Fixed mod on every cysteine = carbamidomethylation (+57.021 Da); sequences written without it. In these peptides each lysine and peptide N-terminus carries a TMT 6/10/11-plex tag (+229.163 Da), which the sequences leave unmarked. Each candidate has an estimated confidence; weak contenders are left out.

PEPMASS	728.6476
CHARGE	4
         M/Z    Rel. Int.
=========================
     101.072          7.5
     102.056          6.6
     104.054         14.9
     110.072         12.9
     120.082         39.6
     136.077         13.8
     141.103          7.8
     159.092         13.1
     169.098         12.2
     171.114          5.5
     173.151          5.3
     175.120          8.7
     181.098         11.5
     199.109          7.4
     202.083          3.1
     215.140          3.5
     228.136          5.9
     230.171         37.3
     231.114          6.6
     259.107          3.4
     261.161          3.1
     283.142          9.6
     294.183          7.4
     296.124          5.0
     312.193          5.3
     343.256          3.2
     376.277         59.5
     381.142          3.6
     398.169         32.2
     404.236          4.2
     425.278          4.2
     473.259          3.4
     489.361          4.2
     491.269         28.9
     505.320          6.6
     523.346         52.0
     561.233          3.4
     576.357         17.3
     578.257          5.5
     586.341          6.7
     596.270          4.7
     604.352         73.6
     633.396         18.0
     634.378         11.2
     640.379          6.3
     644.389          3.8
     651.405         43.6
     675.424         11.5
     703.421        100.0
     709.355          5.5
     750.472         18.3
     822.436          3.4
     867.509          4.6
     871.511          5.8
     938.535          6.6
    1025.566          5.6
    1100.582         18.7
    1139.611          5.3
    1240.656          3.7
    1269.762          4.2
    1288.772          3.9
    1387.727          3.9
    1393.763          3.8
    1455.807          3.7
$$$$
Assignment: SSSLVPANDPTLLFTNSGMVQFK
Match confidence: near certain, 99%
Lower-ranked matches: none in contention
Modifications: only the fixed ones; Theoretical neutral mass: 2910.5567 Da; Intensity explained: 84%; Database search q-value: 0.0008; Protein match: Alanine--tRNA ligase (alaS, Q0K823); Protein positions: 24-46; Species: Cupriavidus necator
Peaks accounted for: {"b5+": 703.421, "b4+": 604.352, "y1+": 376.277, "y2+": 523.346, "y3+": 651.405, "F immonium": 120.082, "whole tag": 230.171, "int(PAND)": 398.169, "b3+": 491.269, "b9+": 1100.582, "y4+": 750.472, "y3-H2O+": 633.396, "a4+": 576.357, "M immonium": 104.054, "int(PA)": 169.098, "int(PT-H2O)": 181.098, "a5+": 675.424, "y3-NH3+": 634.378, "int(PAN)": 283.142, "int(PA-CO)": 141.103, "Q immonium": 101.072, "int(PT)": 199.109, "int(PTL-H2O)": 294.183, "b4-H2O+": 586.341, "y6+": 938.535, "int(VQ)": 228.136, "b7+": 871.511, "y7+": 1025.566, "int(PT-CO)": 171.114, "int(PTL)": 312.193, "y8+": 1139.611, "int(PANDPT)": 596.270, "b2+": 404.236, "int(PTLL)": 425.278, "y10+": 1387.727, "b12-H2O+": 1393.763, "y9+": 1240.656, "int(TL)": 215.140, "b3-H2O+": 473.259, "int(NSG)": 259.107, "int(NS)": 202.083, "int(LF)": 261.161}

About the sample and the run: Sample origin: Cupriavidus necator H16. Recorded for this sample: strain: H16; material: cells. The proteins underwent trypsin digestion. Analysis was carried out on Q Exactive. Note that fragments of known charge are reported as if singly charged.